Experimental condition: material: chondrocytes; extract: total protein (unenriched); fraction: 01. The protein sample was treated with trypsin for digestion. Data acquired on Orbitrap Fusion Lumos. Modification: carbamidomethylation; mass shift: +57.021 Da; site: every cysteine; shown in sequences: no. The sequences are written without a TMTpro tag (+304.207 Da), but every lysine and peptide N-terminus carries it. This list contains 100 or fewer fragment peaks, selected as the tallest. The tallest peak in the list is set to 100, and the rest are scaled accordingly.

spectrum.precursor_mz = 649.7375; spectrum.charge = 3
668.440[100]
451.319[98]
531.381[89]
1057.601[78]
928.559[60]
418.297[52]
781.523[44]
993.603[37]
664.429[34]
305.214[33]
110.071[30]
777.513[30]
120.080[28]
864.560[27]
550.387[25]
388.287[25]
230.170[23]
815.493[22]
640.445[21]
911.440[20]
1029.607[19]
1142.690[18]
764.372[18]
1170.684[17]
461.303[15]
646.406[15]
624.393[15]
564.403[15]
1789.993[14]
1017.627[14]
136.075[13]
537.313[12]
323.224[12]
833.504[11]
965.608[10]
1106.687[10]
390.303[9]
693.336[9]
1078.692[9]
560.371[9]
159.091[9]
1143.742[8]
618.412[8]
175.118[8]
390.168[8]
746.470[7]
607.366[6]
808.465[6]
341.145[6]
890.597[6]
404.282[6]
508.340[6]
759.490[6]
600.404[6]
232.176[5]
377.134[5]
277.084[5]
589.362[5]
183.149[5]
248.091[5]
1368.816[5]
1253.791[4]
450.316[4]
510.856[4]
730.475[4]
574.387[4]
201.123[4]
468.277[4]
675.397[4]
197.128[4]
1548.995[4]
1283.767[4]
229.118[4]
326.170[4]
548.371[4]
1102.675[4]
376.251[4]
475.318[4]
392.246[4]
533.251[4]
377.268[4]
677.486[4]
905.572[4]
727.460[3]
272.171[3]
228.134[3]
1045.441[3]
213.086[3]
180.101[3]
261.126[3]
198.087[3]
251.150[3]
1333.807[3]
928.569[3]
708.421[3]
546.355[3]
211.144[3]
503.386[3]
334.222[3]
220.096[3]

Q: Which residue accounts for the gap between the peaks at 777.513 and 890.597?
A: The separation is 113.084, consistent with leucine or isoleucine (L/I) at residue mass 113.084.

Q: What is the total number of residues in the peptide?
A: 11 residues in total.

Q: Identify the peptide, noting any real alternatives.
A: LLHLM[Oxidation]EILNVK
Assignment confidence: very strong, 99%

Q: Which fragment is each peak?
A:
451.319 y1
550.387 y2
664.429 y3
777.513 y4
890.597 y5
418.297 b1
531.381 b2
668.440 b3
781.523 b4
928.559 b5
1057.601 b6
1170.684 b7
1283.767 b8
1102.675 y7-64
864.560 b5-64
993.603 b6-64
1106.687 b7-64
1333.807 b9-64
390.303 a1
503.386 a2
640.445 a3
1029.607 a6
1142.690 a7
228.134 int(LN)
251.150 int(LH)
261.126 int(LM[Oxidation])
277.084 int(M[Oxidation]E)
390.168 int(LM[Oxidation]E)
110.071 immonium H
305.214 tag ion

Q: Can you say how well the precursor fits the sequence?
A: m/z (calc) = 649.7367; error = +1.2 ppm.

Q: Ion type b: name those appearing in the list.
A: b1, b2, b3, b4, b5, b6, b7 and b8.

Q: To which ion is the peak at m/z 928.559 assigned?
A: Identity of m/z 928.559: b5 - the first 5 residues (LLHLM), charge 1+.